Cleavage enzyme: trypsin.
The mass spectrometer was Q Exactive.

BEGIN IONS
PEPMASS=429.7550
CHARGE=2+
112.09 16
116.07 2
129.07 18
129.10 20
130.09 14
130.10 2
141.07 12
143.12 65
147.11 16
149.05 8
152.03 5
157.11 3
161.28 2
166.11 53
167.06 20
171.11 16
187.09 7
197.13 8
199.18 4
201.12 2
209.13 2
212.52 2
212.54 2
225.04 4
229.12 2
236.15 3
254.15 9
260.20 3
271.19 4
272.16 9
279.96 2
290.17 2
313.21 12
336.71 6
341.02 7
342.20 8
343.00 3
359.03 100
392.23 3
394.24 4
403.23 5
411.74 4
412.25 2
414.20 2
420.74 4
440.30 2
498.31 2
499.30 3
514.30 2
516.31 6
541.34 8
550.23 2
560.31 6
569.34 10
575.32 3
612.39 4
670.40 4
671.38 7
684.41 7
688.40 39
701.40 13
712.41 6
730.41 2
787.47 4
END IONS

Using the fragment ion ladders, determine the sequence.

A neutral mass of 857.495 Da follows from the precursor at m/z 429.7550 with charge 2+.

Reading from the C-terminal end, the y series starts at water plus a proton (19.018):
y1 147.11: +128.09 = K
y2 290.17: +143.06 = E(+14.02)
y4 575.32: +285.15 = a gap (could be E + R, or V + W, in either order)
y5 688.40: +113.08 = L/I
y6 787.47: +99.07 = V
Delta (MH+ - last y): 71.03 = A

From a start of one proton (1.007), the b ions read from the N-terminal end:
b2 171.11: +170.10 = a gap (could be A + V, or G + L/I, in either order)
b4 440.30: +269.19 = a gap (could be L/I + R, in either order)
b5 569.34: +129.04 = E
b6 712.41: +143.07 = E(+14.02)
What remains between the final b ion and the whole peptide (MH+, less water)? 128.08 = K

Given the precursor mass, the b ion at 440.30 and the y ion at 575.32 break bonds that are 156.11 apart: R

matched_peptide = AVLREE(me)K; calculated_mass = 857.497 Da. The ladders do not distinguish L from I.

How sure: 0.90
Ion assignments:
112.09  imm R-NH3
129.10  y1-H2O+
130.09  y1-NH3+
143.12  a2+
147.11  y1+
171.11  b2+
272.16  y2-H2O+
290.17  y2+
394.24  y6++
420.74  precursor-H2O++
440.30  b4+
498.31  internal-VLRE
569.34  b5+
575.32  y4+
670.40  y5-H2O+
671.38  y5-NH3+
684.41  a6+
688.40  y5+
712.41  b6+
787.47  y6+